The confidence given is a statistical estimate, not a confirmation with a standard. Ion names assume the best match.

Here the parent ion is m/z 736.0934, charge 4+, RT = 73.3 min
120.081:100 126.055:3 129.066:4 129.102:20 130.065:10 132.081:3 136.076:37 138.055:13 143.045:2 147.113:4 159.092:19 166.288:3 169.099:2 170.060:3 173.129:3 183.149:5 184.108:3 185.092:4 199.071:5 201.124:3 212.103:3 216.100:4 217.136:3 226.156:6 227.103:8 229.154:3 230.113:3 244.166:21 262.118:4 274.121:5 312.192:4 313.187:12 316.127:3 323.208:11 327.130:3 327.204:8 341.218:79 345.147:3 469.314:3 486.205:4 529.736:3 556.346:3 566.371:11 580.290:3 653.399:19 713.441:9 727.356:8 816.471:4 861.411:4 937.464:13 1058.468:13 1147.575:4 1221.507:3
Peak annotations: 120.081 = F immonium, 341.218 = y3, 136.076 = Y immonium, 244.166 = y2, 129.102 = y1-H2O, 653.399 = y6, 159.092 = W immonium, 937.464 = y16^2, 313.187 = internal-PSK, 323.208 = y3-H2O, 727.356 = internal-PLTMHF, 327.204 = y6^2, 226.156 = y2-H2O, 312.192 = internal-PLT, 147.113 = y1, 262.118 = internal-GGF, 816.471 = y7, 185.092 = internal-PS, 129.066 = b2, 1147.575 = y10, 212.103 = b3-H2O, 327.130 = b4-H2O, 230.113 = b3, 556.346 = y5, 580.290 = internal-PLTMH, 316.127 = internal-WE, 469.314 = y4
Top candidate: AGTDWEGGFFPLTMHFSEDYPSKPPK
Match confidence: strong, 90%
PTMs: none
Calculated monoisotopic mass: 2940.3429 Da
Precursor mass error: +0.5 ppm
Matched intensity: 76%
Bond coverage: 11 of 25
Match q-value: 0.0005
Protein's organism: Arabidopsis thaliana
Precursor neutral mass: 2940.344 Da
Order taken from the database: A1-G2, D4-F10, P11-F16, S17-D19

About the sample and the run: The sample comes from Arabidopsis thaliana. Proteins were subjected to digestion with trypsin. Measured on Q Exactive HF (HCD).